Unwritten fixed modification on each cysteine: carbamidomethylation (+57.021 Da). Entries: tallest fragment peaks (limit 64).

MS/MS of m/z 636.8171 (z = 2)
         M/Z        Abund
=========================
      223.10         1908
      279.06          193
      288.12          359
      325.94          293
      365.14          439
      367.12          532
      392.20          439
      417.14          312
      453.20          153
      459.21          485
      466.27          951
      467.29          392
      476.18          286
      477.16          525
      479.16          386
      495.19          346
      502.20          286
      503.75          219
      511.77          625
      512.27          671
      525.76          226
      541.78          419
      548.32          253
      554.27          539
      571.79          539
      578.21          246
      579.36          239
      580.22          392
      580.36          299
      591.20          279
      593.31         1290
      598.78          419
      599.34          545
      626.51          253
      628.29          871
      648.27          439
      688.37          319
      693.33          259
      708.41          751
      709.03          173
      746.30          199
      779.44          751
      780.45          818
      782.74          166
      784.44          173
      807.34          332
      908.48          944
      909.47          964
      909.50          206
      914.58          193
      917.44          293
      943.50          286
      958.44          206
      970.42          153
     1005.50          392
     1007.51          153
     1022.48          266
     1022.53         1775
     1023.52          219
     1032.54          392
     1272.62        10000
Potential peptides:
1. SYNEAELYKR 99%
Formula: C56H85N15O19
Intensity explained: 61%
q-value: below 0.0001
Protein: Outer membrane protein-like protein (Fjoh_3959, A5FCU8)
Location: 189-198
Assignments: precursor+ = 1272.62; a2+ = 223.10; y8+ = 1022.53; y9++ = 593.31; y3+ = 466.27; y7+ = 908.48; precursor-NH3++ = 628.29; y5+ = 708.41; y6+ = 779.44; y8++ M+1 = 512.27; y8++ = 511.77; b4-NH3+ = 477.16; b3+ = 365.14; y8-NH3+ = 1005.50; b7+ = 807.34; b4-H2O+ = 476.18; y4+ = 579.36; b8+ = 970.42

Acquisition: The sample under study is from Flavobacterium johnsoniae. The sample: medium: CYE medium. The proteins had been digested by trypsin. The instrument used was timsTOF Pro.